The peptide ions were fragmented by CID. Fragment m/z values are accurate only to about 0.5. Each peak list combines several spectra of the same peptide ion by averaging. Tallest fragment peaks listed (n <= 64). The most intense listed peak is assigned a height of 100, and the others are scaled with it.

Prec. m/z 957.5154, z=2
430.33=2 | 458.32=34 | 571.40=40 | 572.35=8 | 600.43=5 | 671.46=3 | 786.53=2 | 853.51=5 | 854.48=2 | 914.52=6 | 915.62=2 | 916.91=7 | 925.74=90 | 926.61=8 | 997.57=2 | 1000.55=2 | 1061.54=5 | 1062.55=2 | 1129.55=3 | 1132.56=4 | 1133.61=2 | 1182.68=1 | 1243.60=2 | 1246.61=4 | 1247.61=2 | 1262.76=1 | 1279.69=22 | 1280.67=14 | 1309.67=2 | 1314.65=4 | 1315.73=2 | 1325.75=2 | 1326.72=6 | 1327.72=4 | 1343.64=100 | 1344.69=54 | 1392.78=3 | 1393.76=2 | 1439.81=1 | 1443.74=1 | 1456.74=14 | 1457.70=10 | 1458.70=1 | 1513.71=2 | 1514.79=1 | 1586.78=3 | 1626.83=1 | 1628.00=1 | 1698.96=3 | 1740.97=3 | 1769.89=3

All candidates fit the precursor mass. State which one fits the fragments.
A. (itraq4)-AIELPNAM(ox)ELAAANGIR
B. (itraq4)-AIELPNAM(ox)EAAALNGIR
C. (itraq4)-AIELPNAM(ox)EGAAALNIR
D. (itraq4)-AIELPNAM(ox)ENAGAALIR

Pick D, (itraq4)-AIELPNAM(ox)ENAGAALIR. How many b and y ions does each candidate match? 13 for A, 14 for B, 13 for C and 18 for D.

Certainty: 0.99
What each peak is: y6 600.43, y7 671.46, y9 914.52, y10 1061.54, y11 1132.56, y12 1246.61, y13 1343.64, y14 1456.74, y16 1698.96, b3 458.32, b4 571.40, b7 853.51, b8 1000.55, b9 1129.55, b10 1243.60, b11 1314.65, b14 1513.71, b15 1626.83, y13-H2O 1325.75, y13-NH3 1326.72, a3 430.33, b4 M+1 572.35, b7 M+1 854.48, y9 M+1 915.62, y10 M+1 1062.55, y11 M+1 1133.61, y12 M+1 1247.61, b11 M+1 1315.73, y13-NH3 M+1 1327.72, y13 M+1 1344.69, y14 M+1 1457.70, b14 M+1 1514.79, b15 M+1 1628.00